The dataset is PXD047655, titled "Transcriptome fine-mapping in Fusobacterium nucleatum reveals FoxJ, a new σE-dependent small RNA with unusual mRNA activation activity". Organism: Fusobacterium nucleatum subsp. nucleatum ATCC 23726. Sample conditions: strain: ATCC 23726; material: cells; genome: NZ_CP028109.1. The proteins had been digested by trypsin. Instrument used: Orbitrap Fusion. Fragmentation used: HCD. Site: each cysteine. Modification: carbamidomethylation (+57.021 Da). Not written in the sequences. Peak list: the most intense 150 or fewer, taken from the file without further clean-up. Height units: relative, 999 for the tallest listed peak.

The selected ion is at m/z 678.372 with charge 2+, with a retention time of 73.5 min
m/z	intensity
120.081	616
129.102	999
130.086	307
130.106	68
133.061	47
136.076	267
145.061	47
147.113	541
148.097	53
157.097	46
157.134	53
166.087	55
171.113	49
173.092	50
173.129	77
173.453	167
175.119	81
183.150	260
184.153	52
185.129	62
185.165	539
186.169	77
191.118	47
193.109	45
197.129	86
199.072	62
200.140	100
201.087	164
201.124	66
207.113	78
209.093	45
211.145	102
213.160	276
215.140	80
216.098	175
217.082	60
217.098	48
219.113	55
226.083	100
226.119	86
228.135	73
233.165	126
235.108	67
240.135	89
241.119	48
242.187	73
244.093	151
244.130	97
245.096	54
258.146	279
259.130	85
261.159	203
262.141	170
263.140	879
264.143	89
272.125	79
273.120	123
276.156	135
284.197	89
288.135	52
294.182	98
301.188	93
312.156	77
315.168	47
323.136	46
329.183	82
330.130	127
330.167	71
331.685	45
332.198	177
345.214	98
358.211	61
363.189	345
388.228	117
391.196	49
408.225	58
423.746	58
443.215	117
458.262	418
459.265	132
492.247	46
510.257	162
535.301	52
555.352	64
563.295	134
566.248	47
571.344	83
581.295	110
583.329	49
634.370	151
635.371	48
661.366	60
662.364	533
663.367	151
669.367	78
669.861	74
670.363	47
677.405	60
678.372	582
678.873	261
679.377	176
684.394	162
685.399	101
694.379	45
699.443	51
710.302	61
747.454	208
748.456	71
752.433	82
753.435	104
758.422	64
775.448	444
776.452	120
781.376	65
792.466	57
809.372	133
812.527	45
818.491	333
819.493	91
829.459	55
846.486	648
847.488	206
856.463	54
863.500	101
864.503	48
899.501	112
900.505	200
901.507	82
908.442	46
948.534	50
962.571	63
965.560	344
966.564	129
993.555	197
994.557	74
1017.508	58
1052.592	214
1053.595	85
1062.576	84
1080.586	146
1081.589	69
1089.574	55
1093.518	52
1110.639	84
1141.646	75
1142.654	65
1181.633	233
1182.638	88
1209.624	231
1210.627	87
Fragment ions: 147.113 y1 +K | 276.156 y2 +E | 363.189 y3 +S | 510.257 y4 +F | 581.295 y5 +A | 694.379 y6 +L | 563.295 b5 | 662.364 b6 +V | 331.685 b6(2+) | 775.448 b7 +L | 388.228 b7(2+) | 846.486 b8 +A | 423.746 b8(2+) | 993.555 b9 +F | 1080.586 b10 +S | 1209.624 b11 +E | 129.102 y1-H2O | 130.086 y1-NH3 | 258.146 y2-H2O | 259.130 y2-NH3 | 492.247 y4-H2O | 1181.633 y11-H2O | 758.422 b7-NH3 | 829.459 b8-NH3 | 1062.576 b10-H2O | 535.301 a5 | 634.370 a6 | 747.454 a7 | 818.491 a8 | 965.560 a9 | 1052.592 a10 | 669.367 precursor-H2O(2+) | 678.372 precursor(2+) | 226.119 int(VGS-H2O) | 244.130 int(VGS) | 284.197 int(VLA) | 332.198 int(LAF) | 120.081 immonium F | 136.076 immonium Y | 130.106 y1-H2O isotope | 635.371 a6 isotope | 663.367 b6 isotope | 678.873 precursor(2+) isotope | 679.377 precursor(2+) 2nd isotope | 748.456 a7 isotope | 776.452 b7 isotope | 819.493 a8 isotope | 847.488 b8 isotope | 966.564 a9 isotope | 994.557 b9 isotope | 1053.595 a10 isotope | 1081.589 b10 isotope | 1182.638 y11-H2O isotope | 1210.627 b11 isotope
Hits:
  RVGSYVLAFSEK: almost certain
Molecular formula: C62H98N16O18 | Explained intensity: 53% | Bonds covered: 7 of 11 | Protein match: FAD dependent oxidoreductase (glpO, D5RC44) | Residues: 106-117 | Order not fixed by the main ion series: R1-Y5